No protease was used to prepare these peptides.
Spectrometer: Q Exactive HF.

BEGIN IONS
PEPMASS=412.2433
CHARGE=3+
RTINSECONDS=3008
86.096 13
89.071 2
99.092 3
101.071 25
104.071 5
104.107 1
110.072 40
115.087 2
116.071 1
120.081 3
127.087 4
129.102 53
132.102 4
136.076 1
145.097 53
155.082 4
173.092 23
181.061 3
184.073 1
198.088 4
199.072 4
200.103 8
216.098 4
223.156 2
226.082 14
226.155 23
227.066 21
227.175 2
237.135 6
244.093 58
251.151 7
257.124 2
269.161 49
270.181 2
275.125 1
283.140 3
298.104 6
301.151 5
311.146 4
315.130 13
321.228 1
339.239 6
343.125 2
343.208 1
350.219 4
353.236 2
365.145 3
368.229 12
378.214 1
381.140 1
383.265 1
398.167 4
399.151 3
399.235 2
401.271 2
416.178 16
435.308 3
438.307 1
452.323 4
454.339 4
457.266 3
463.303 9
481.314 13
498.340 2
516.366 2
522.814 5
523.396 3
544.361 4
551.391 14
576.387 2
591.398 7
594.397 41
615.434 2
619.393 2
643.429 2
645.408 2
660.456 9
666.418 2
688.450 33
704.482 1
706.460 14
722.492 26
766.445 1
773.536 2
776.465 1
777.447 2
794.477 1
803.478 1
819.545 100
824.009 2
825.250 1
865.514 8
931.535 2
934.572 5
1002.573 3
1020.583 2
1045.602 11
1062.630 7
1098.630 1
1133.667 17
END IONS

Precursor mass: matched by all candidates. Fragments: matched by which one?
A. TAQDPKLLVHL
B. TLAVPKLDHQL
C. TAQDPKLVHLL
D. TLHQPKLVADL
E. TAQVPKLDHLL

Select A (TAQDPKLLVHL). b and y ions matched in the spectrum: 13 for A, 3 for B, 11 for C, 3 for D and 6 for E.

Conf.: confident
Assignments: 86.096 immonium L/I | 101.071 immonium Q | 110.072 immonium H | 132.102 y1 | 145.097 a2 | 155.082 b2-H2O | 173.092 b2 | 200.103 int AQ | 216.098 int QD-CO | 226.155 int PK | 227.175 int LL | 237.135 int VH | 244.093 int QD | 251.151 y2-H2O | 269.161 y2 | 283.140 b3-H2O | 301.151 b3 | 315.130 int AQD | 339.239 int PKL | 350.219 y3-H2O | 353.236 y6-NH3++ | 368.229 y3 | 398.167 b4-H2O | 399.151 b4-NH3 | 416.178 b4 | 452.323 int PKLL | 454.339 int KLLV | 463.303 y4-H2O | 481.314 y4 | 522.814 y9-H2O++ | 551.391 int PKLLV | 594.397 y5 | 688.450 int PKLLVH | 722.492 y6 | 819.545 y7 | 934.572 y8 | 1045.602 y9-NH3 | 1062.630 y9 | 1133.667 y10
Probable second peptide in the scan: RELLKYKAFIRIP [z=4] - 116.071 y1 | 399.235 b3 | 498.340 y4 | 645.408 y5 | 803.478 b6